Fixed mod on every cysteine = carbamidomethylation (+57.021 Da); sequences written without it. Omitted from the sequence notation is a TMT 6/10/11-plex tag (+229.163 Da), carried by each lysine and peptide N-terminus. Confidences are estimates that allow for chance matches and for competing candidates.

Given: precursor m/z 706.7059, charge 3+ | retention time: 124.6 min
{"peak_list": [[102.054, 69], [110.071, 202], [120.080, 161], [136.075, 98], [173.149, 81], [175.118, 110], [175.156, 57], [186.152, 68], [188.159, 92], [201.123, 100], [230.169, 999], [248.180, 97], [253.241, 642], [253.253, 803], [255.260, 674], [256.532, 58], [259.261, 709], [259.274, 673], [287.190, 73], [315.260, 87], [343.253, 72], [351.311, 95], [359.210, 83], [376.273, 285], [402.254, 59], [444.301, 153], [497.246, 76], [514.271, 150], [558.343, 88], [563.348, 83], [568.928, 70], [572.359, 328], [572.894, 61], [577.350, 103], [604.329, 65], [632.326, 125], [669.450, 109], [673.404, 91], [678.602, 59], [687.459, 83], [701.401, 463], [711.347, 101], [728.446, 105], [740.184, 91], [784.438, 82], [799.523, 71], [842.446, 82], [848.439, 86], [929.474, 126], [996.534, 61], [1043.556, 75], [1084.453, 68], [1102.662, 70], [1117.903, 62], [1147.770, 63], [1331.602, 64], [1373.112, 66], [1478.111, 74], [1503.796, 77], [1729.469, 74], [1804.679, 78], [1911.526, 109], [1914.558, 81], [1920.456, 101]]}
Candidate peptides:
1. ITQEM[Oxidation]IDISLNTPQNR 99%
Mods: oxidation on M5
Molecular formula: C86[13C]4H153N24[15N]O31S
Bonds covered: 10 of 15
From protein: VWFD domain-containing protein (MGAL_10B092382A, A0A8B6HNF8)
Taxon: Mytilus galloprovincialis
Measured neutral mass: 2117.096 Da
Order taken from the database: I6-I8, L10-N11, P13-N15
Identified fragments: imm(E) at 102.054, y(1) at 175.118, tag ion at 230.169, a(1) at 315.260, b(1) at 343.253, b(2) at 444.301, y(4)-NH3 at 497.246, y(4) at 514.271, b(3) at 572.359, a(4) at 673.404, b(4) at 701.401, y(6)-H2O at 711.347, b(5)-CH4SO at 784.438, y(7) at 842.446, b(5) at 848.439, y(8) at 929.474, b(11) at 1503.796

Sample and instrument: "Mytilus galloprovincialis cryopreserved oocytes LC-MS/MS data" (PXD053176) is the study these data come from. The origin of the sample is Mytilus galloprovincialis. Recorded for this sample: material: oocytes; multiplexed conditions: seawater control, DMSO 1.5 M, ethylene glycol 1.5 M, each cryoprotectant with flash freezing or monitored slow freezing; fraction: 5. The digesting enzyme was trypsin. Acquisition was done on LTQ Orbitrap Elite.